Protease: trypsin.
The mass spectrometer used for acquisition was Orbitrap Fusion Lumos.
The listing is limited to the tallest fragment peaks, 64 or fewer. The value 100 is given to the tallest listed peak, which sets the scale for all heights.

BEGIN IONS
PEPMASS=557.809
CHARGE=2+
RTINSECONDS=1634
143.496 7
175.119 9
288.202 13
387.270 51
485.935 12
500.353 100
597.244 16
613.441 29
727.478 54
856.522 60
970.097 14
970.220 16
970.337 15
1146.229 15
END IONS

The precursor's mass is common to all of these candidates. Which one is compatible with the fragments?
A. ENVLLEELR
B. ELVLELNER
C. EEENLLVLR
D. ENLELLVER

Option C. The b and y ions that match come to 2 for A, 1 for B, 7 for C and 1 for D.

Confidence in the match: 99%
Peak labels: [(175.119, "y1"), (288.202, "y2"), (387.270, "y3"), (500.353, "y4"), (613.441, "y5"), (727.478, "y6"), (856.522, "y7"), (597.244, "b5-H2O")]